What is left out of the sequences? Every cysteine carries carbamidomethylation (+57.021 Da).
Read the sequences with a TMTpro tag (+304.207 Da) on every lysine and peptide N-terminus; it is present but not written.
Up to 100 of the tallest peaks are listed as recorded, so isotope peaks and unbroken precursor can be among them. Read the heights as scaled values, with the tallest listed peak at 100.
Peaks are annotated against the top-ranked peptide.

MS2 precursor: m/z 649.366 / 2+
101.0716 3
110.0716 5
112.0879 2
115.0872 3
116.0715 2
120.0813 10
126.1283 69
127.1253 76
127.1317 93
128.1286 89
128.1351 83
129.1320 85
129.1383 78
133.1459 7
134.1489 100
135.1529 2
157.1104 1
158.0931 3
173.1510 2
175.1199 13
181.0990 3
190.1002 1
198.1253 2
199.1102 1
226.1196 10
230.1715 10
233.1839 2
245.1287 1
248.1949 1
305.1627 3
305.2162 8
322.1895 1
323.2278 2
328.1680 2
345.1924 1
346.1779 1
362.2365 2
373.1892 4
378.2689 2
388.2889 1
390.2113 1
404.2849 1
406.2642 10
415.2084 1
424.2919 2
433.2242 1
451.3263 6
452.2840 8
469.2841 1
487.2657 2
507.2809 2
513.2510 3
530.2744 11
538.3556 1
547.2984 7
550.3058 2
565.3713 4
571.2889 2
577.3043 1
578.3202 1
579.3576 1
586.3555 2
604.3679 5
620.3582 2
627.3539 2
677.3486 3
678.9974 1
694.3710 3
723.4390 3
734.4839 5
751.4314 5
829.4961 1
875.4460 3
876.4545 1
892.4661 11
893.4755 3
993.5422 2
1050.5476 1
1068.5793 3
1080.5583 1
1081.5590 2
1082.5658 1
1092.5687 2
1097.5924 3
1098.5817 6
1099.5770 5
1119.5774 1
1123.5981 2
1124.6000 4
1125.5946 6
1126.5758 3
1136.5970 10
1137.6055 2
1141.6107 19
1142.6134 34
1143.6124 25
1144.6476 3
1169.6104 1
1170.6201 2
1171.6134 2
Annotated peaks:
175.1199	y1 +R
322.1895	y2 +F
547.2984	y4 +PQ
694.3710	y5 +F
892.4661	y7 +PT
406.2642	b1 +T
604.3679	b3 +PT
751.4314	b4 +F
1123.5981	b7 +PQF
157.1104	y1-H2O
158.0931	y1-NH3
305.1627	y2-NH3
433.2242	y3-NH3
530.2744	y4-NH3
677.3486	y5-NH3
875.4460	y7-NH3
586.3555	b3-H2O
378.2689	a1
723.4390	a4
328.1680	int(PTF-H2O)
346.1779	int(PTF)
373.1892	int(FPQ)
571.2889	int(PTFPQ)
101.0716	Imm-Q
112.0879	Imm-R-NH3
120.0813	Imm-F
305.2162	cleaved tag
126.1283	tag reporter
127.1253	tag reporter
127.1317	tag reporter
128.1286	tag reporter
128.1351	tag reporter
129.1320	tag reporter
129.1383	tag reporter
133.1459	tag reporter
134.1489	tag reporter
135.1529	tag reporter
876.4545	y7-NH3 M+1
893.4755	y7 M+1
Possible peptides:
* TPTFPQFR (0.99)
Modified residues: only the fixed ones
Formula: C55[13C]7H93N13[15N]2O15
Matched intensity: 77%
Taxon: Mus musculus
Order not fixed by the main ion series: P2-T3, P5-Q6

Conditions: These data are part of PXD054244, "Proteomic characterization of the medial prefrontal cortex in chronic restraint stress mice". Sample species: Mus musculus. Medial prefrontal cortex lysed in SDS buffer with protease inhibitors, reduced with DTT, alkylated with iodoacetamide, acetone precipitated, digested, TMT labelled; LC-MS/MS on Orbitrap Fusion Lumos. Recorded for this sample: material: medial prefrontal cortex. The sample was digested using trypsin. Instrument for these spectra: Orbitrap Fusion Lumos.